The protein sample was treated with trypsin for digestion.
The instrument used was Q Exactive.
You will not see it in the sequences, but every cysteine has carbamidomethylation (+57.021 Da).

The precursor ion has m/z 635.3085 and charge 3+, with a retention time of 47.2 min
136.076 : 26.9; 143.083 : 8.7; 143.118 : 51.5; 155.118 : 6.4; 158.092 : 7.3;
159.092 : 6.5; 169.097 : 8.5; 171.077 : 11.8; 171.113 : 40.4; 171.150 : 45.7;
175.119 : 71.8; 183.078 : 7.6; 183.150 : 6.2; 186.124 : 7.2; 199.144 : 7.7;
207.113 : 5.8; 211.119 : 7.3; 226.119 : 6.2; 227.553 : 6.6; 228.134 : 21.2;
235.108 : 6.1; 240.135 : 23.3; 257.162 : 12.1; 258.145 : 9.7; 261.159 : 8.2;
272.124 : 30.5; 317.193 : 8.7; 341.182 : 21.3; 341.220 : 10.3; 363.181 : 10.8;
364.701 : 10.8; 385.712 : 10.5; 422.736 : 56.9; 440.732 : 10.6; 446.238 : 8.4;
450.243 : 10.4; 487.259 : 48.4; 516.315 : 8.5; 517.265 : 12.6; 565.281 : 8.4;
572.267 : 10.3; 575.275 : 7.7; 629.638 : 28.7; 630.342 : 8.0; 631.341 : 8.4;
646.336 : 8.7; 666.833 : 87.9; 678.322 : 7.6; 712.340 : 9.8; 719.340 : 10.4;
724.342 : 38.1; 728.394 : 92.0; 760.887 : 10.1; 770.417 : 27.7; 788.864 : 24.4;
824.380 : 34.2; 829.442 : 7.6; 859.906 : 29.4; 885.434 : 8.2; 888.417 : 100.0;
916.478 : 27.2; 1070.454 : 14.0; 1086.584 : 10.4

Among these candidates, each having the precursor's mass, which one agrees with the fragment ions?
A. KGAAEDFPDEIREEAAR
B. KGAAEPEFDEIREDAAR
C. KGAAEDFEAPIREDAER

Pick A, KGAAEDFPDEIREEAAR.

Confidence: very high
Ion assignments:
143.083,internal AA
158.092,y1-NH3
169.097,b2-NH3
175.119,y1
186.124,b2
240.135,b3-NH3
257.162,b3
272.124,internal AAE
317.193,y3
422.736,y7++
446.238,y4
487.259,y8++
572.267,b6
575.275,y5
629.638,p-NH3+++
666.833,y11++
719.340,b7
724.342,y12++
788.864,y13++
824.380,y14++
859.906,y15++
888.417,y16++